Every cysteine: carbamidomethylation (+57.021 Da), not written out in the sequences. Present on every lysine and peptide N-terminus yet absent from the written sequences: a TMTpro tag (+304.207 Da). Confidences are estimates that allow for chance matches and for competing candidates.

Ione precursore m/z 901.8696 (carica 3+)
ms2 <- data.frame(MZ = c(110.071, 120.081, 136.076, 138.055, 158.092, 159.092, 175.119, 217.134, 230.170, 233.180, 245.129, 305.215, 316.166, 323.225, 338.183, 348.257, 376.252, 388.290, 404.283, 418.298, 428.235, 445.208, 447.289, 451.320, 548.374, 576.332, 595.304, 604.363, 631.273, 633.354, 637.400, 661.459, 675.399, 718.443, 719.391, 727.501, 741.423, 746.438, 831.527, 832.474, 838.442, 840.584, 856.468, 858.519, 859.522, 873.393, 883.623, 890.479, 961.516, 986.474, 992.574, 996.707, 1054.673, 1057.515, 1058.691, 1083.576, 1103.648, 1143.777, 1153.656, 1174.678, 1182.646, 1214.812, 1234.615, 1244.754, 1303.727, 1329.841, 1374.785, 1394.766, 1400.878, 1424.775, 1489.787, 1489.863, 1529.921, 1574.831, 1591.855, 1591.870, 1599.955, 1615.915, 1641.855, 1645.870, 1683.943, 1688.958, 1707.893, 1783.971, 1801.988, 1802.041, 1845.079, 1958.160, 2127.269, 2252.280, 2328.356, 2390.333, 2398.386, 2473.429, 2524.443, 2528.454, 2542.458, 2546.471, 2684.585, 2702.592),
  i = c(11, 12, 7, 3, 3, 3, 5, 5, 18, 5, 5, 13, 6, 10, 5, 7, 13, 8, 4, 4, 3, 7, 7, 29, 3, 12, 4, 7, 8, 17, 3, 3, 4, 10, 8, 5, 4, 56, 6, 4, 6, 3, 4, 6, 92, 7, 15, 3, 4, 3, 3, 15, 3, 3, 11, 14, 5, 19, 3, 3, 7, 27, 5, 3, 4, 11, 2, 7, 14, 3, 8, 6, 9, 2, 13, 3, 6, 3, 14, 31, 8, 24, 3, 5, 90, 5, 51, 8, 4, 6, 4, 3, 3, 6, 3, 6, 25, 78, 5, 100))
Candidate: AAEGLLPFAEADAFLKK 99%
Modified residues: only the fixed ones
Formula: C108[13C]21H206N22[15N]6O33
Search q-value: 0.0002
Neutral mass: 2702.587 Da
Annotated peaks: 120.081 is imm F | 305.215 is whole tag | 316.166 is internal-PFA | 348.257 is a1 | 376.252 is b1 | 445.208 is internal-PFAE | 447.289 is b2 | 451.320 is y1 | 576.332 is b3 | 631.273 is internal-PFAEAD | 633.354 is b4 | 718.443 is a5 | 746.438 is b5 | 831.527 is a6 | 859.522 is b6 | 883.623 is y2 | 996.707 is y3 | 1103.648 is b8 | 1143.777 is y4 | 1174.678 is b9 | 1214.812 is y5 | 1303.727 is b10 | 1329.841 is y6 | 1400.878 is y7 | 1489.787 is b12 | 1529.921 is y8 | 1707.893 is b14 | 1845.079 is y11 | 1958.160 is y12 | 2328.356 is y16

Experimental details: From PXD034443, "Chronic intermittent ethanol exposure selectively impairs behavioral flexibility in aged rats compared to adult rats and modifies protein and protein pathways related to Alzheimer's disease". The sample originates from Rattus norvegicus. The sample: material: hippocampus; time: young adult (8 weeks old at start); tmt mix: ethanol gavage and water gavage rats; fraction: 10. Cleavage enzyme: trypsin. MS used: Q Exactive HF.